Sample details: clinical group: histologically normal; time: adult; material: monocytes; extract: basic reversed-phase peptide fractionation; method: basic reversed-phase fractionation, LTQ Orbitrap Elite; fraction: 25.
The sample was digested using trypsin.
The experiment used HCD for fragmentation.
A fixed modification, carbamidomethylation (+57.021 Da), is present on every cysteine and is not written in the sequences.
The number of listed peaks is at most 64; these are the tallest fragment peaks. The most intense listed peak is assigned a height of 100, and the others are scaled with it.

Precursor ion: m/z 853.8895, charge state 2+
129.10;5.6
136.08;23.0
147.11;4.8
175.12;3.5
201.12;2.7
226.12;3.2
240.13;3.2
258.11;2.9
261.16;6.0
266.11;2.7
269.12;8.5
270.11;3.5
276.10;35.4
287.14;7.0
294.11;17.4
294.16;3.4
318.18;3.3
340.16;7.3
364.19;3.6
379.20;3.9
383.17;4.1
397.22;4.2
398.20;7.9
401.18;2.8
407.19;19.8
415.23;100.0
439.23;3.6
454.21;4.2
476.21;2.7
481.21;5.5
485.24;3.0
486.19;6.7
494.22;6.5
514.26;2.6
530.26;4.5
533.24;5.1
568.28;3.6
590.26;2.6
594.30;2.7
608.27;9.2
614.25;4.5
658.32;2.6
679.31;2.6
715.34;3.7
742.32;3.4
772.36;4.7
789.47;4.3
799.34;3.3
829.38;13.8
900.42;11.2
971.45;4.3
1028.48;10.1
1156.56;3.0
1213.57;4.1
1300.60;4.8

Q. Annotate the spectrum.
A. 147.11 is y1 +K, 261.16 is y2 +N, 318.18 is y3 +G, 415.23 is y4 +P, 530.26 is y5 +D, 658.32 is y7 +GA, 715.34 is y8 +G, 772.36 is y9 +G, 829.38 is y10 +G, 900.42 is y11 +A, 971.45 is y12 +A, 1028.48 is y13 +G, 1213.57 is y16 +GGA, 1300.60 is y17 +S, 294.11 is b2 +(+43.01)-SY, 407.19 is b3 +L, 494.22 is b4 +S, 608.27 is b6 +GG, 679.31 is b7 +A, 129.10 is y1-H2O, 397.22 is y4-H2O, 398.20 is y4-NH3, 276.10 is b2-H2O, 476.21 is b4-H2O, 533.24 is b5-H2O, 590.26 is b6-H2O, 266.11 is a2, 379.20 is a3, 201.12 is int. LS, 269.12 is int. PGN, 270.11 is int. DPG, 364.19 is int. YLS, 136.08 is imm(Y)

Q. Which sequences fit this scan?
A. (+43.01)-SYLSGGAGAAGGGGADPGNK
Estimated probability: 0.99

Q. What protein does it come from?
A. Transcriptional repressor protein YY1 (YY1, P25490), residues 184 to 203.

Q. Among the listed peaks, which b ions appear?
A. b2, b3, b4, b6 and b7.

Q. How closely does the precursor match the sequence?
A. The error is -0.7 ppm relative to the theoretical m/z of 853.8901.